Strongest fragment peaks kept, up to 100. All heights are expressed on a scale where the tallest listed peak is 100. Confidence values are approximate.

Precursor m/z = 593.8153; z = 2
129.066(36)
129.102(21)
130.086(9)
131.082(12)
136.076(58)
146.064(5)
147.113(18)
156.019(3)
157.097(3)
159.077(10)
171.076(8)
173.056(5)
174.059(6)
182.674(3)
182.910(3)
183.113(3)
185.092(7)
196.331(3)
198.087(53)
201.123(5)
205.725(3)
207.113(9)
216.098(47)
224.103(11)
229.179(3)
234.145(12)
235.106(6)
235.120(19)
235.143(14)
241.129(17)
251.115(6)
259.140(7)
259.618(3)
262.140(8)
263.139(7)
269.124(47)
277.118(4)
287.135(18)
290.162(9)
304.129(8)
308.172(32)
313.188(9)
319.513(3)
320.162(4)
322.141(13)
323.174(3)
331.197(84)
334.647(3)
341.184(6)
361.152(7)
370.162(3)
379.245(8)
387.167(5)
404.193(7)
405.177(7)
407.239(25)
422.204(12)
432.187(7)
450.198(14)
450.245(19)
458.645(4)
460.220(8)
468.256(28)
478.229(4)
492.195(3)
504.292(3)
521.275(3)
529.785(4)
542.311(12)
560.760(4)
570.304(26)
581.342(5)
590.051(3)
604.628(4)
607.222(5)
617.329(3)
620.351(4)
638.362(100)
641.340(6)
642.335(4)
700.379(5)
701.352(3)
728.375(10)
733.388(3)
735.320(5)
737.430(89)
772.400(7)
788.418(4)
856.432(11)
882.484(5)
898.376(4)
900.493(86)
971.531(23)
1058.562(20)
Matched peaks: 147.113 is y1; 234.145 is y2; 331.197 is y3; 468.256 is y4; 581.342 is y5; 638.362 is y6; 737.430 is y7; 900.493 is y8; 971.531 is y9; 1058.562 is y10; 529.785 is y10++; 129.066 is b2; 216.098 is b3; 287.135 is b4; 450.198 is b5; 856.432 is b9; 129.102 is y1-H2O; 130.086 is y1-NH3; 313.188 is y3-H2O; 450.245 is y4-H2O; 620.351 is y6-H2O; 882.484 is y8-H2O; 521.275 is y10-NH3++; 198.087 is b3-H2O; 269.124 is b4-H2O; 432.187 is b5-H2O; 259.140 is a4; 422.204 is a5; 131.082 is internal-AS-CO; 157.097 is internal-VG; 159.077 is internal-AS; 185.092 is internal-PS; 207.113 is internal-AY-CO; 235.106 is internal-AY; 235.120 is internal-HP; 235.143 is internal-YV-CO; 263.139 is internal-YV; 304.129 is internal-SAY-H2O; 308.172 is internal-GIH; 320.162 is internal-YVG; 322.141 is internal-SAY; 407.239 is internal-VGIH; 136.076 is imm(Y)
Proposed peptides: {"GASAYVGIHPSK": "99%"}
PTMs: none
Elemental formula: C53H83N15O16
Monoisotopic mass: 1185.6142 Da
Precursor error: +1.5 ppm
Bonds covered: 10 of 11
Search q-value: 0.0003
Protein match: 60S ribosomal protein L26 (LOC113505833, A0A7E5WUF4)
Location: 92-103
Taxon: Trichoplusia ni
Precursor neutral mass: 1185.616 Da
Termini: one end was not made by the enzyme

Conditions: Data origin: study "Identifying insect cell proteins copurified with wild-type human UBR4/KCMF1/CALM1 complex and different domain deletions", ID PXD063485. Biological source: Trichoplusia ni. Conditions of this sample: strain: High Five cells; material: purified recombinant human UBR4/KCMF1/CALM1 complex with copurified insect proteins; extract: HisTrap affinity and size-exclusion purification. Digested with trypsin. Instrument: Orbitrap Exploris 480 (fragmentation by HCD).